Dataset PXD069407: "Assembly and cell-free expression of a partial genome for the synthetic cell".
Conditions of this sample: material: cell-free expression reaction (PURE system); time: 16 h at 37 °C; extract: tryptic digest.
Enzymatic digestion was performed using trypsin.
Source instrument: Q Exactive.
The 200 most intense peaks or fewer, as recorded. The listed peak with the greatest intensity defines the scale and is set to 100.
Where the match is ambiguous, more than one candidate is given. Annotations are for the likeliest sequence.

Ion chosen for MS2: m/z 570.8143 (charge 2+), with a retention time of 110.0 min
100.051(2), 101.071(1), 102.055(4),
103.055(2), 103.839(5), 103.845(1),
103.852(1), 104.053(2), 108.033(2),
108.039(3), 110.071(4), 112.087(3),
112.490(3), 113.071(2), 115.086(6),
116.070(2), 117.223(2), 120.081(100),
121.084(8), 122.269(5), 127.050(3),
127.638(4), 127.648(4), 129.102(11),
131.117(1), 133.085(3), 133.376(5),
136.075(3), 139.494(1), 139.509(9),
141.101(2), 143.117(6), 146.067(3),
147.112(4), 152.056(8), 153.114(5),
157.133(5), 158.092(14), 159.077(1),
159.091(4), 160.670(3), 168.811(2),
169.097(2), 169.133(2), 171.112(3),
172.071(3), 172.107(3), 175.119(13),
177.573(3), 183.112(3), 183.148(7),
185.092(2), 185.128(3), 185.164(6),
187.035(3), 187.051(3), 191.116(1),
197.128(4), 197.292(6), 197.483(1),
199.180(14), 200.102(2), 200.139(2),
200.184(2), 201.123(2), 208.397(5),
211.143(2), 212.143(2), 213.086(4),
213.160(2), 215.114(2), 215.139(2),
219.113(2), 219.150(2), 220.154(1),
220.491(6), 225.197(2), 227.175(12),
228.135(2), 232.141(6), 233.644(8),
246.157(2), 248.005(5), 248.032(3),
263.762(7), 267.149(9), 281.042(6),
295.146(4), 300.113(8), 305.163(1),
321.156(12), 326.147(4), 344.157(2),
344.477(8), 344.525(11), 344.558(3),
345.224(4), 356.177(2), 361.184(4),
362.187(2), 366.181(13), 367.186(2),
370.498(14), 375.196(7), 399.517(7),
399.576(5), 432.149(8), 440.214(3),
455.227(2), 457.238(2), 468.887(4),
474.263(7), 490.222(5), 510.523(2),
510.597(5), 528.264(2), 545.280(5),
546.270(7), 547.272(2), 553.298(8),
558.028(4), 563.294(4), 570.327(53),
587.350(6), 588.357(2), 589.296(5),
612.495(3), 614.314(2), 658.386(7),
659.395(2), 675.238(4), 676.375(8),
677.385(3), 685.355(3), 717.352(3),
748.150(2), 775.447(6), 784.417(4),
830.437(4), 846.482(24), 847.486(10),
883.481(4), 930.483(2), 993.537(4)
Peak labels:
112.087 imm(R-NH3)
120.081 imm(F)
121.084 imm(F) 13C
158.092 y1-NH3
159.091 imm(W)
175.119 y1
215.114 y2-NH3
232.141 y2
267.149 a2
295.146 b2
345.224 y3
366.181 b3
367.186 b3 13C
545.280 y4-H2O
546.270 y4-NH3
547.272 y4-NH3 13C
563.294 y4
676.375 y5
775.447 y6
846.482 y7
847.486 y7 13C
Assignment: FFAVLW[Dioxidation]LGR, fairly confident, 90%
Modified residues: dioxidation on W6
Error: +1.1 ppm
Matched intensity: 31%
Neutral mass: 1139.614 Da
Order not shown by the fragments: none